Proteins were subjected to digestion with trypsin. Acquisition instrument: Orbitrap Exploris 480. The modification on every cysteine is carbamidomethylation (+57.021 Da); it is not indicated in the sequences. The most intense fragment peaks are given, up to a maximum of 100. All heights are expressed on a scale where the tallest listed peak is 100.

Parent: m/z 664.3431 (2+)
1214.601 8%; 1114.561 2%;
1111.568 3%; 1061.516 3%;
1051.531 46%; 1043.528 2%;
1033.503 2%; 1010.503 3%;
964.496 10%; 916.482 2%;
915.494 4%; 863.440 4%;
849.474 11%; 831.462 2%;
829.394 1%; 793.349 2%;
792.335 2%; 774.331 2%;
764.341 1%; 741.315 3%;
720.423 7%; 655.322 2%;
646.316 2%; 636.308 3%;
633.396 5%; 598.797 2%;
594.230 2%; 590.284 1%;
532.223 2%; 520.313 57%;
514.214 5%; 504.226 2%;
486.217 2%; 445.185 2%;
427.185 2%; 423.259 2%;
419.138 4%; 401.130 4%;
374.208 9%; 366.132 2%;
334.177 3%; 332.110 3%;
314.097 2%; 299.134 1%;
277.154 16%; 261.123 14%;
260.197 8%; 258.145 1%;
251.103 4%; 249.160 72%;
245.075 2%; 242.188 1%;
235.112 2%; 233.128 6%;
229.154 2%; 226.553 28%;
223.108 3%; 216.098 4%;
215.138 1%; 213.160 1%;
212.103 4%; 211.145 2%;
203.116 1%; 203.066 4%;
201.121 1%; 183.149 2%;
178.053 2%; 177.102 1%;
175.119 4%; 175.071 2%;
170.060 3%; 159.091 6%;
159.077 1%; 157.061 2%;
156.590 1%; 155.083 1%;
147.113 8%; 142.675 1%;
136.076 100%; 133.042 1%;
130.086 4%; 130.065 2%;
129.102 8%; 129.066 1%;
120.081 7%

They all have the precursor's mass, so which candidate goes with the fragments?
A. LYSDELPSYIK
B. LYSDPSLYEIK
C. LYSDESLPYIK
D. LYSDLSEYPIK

(C)
Matched b and y ions by option: 9 for A, 7 for B, 11 for C and 8 for D.

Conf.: high
Peak annotations: 136.08 (Imm-Y); 249.16 (a2); 520.31 (y4); 1051.53 (y9); 277.15 (b2); 261.12 (internal PY); 849.47 (y7); 964.50 (y8); 374.21 (internal LPY); 129.10 (y1-18); 260.20 (y2); 1214.60 (y10); 147.11 (y1); 720.42 (y6); 233.13 (internal PY-28); 633.40 (y5); 251.10 (internal YS); 130.09 (y1-17); 419.14 (internal SDES); 203.07 (internal SD); 223.11 (internal YS-28); 332.11 (internal SDE); 423.26 (y3); 314.10 (internal SDE-18); 831.46 (y7-18); 175.07 (internal SD-28); 366.13 (internal YSD); 211.15 (internal LP); 183.15 (internal LP-28); 598.80 (y10-18^2+); 245.08 (internal DE); 242.19 (y2-18); 201.12 (internal SL)